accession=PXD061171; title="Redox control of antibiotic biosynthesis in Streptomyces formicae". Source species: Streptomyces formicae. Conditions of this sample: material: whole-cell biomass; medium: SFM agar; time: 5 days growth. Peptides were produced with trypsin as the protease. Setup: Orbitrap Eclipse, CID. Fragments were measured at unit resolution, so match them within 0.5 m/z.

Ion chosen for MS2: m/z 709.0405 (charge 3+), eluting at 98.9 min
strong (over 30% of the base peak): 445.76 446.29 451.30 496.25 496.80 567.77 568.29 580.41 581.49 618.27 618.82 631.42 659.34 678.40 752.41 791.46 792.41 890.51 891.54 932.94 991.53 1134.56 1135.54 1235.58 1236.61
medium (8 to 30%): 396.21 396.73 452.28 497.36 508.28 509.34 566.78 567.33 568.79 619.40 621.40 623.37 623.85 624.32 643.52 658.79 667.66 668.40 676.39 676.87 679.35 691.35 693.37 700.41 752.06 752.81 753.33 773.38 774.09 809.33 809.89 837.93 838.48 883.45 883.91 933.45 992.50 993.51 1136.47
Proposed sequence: [TMTpro]-GVC[Carbamidomethyl]GLVTPDDWLFVSR
Posterior probability: 0.90
Modifications: a TMTpro tag on the N-terminus and carbamidomethylation on C3; Bonds covered: 8 of 15; Protein match: FHA domain-containing protein (KY5_2406c, A0A291Q7L5); Protein's organism: Streptomyces formicae
Labelled peaks: 508.28 -> y4, 509.34 -> y4 13C, 567.77 -> y9++, 618.27 -> y10++, 621.40 -> y5, 678.40 -> b4, 679.35 -> b4 13C, 773.38 -> b5-H2O, 791.46 -> b5, 792.41 -> b5 13C, 809.33 -> b12++, 883.45 -> b13++, 890.51 -> b6, 891.54 -> b6 13C, 932.94 -> b14++, 991.53 -> b7, 992.50 -> b7 13C, 1134.56 -> y9, 1235.58 -> y10